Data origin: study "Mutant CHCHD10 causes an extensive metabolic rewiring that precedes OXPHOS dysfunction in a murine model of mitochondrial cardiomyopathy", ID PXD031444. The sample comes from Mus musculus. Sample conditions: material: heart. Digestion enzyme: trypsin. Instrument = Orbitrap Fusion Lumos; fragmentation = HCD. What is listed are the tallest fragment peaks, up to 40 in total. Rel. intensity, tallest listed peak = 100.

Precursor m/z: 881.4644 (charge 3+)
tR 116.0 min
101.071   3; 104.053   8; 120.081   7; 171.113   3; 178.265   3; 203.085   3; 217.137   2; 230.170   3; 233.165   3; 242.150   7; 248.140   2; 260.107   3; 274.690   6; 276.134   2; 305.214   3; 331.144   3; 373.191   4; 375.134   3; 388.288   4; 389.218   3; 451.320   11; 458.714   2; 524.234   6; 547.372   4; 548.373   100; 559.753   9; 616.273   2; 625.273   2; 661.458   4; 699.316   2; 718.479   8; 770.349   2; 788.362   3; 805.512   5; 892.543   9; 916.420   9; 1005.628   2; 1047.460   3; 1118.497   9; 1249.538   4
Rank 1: VAMQDATAQMAMLQFISSGLPK(+304.21), probability 0.99
Modifications: a TMTpro tag on K22; Chemical formula: C109[13C]7H193N27[15N]2O34S3; Monoisotopic mass: 2641.3602 Da; Precursor error: +4.2 ppm; Explained intensity: 86%; Protein match: Aconitate hydratase, mitochondrial (Aco2, Q99KI0); Residues: 96-117; Neutral mass: 2641.371 Da
Annotated peaks:
101.071	Imm-Q
104.053	Imm-M
120.081	Imm-F
171.113	b2
203.085	internal-AM
242.150	internal-LQ
248.140	internal-QF-CO
260.107	internal-MQ
274.690	y2^2
276.134	internal-QF
305.214	tag ion
331.144	internal-AMQ
373.191	internal-MLQ
375.134	internal-MQD
389.218	internal-LQF
451.320	y1
548.373	y2
616.273	b6
661.458	y3
699.316	b7-H2O
718.479	y4
770.349	b8-H2O
788.362	b8
805.512	y5
892.543	y6
916.420	b9
1005.628	y7
1047.460	b10
1118.497	b11
1249.538	b12